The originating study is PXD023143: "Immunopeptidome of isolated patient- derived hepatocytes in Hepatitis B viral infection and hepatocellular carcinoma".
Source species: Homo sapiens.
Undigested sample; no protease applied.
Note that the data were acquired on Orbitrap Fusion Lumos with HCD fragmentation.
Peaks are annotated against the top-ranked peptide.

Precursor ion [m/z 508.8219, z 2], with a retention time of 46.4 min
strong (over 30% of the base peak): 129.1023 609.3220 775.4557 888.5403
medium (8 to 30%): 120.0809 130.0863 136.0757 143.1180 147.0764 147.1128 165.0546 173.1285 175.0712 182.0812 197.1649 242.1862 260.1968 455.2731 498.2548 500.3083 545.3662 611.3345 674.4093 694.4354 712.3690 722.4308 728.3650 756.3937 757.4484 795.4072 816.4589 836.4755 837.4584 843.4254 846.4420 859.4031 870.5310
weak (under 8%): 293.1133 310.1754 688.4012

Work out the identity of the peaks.
y1 +K (147.1128) | y2 +L (260.1968) | y6 (674.4093) | y7 +T (775.4557) | y8 +I (888.5403) | b2 +KI (242.1862) | b7 (757.4484) | b8 +L (870.5310) | y1-H2O (129.1023) | y1-NH3 (130.0863) | prec-NH3(2+) (500.3083)

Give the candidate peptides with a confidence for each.
1) KITDSVLLK	near certain, 99%

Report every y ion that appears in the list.
y1, y2, y6, y7 and y8.